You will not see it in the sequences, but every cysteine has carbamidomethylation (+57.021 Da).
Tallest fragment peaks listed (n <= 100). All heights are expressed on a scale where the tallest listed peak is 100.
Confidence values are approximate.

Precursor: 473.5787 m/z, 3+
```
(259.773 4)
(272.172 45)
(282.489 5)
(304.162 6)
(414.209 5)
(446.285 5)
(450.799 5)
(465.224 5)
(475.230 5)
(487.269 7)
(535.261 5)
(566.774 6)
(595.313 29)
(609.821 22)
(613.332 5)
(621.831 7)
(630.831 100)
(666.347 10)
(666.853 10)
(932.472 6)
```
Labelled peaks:
304.162 → y_2 +ER
932.472 → y_8
595.313 → y_10++ +TR
630.831 → y_11++ +A
666.347 → y_12++ +A
487.269 → b_5
621.831 → y_11-H2O++
666.853 → y_12++ 13C
First choice: SAATRPLSTETER
Reliability: 90%
PTMs: none | Bond coverage: 5 of 12 | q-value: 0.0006

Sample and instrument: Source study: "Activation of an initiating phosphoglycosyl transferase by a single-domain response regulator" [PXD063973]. Sample species: Myxococcus xanthus DK 1622. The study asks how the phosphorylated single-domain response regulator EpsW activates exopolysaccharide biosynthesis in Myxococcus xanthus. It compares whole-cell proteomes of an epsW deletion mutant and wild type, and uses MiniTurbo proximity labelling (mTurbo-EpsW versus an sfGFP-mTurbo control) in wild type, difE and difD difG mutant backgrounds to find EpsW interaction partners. Conditions of this sample: strain: DK1622 background; material: cells. Peptides were generated by digestion with trypsin. Acquired on Orbitrap Exploris 480 with HCD.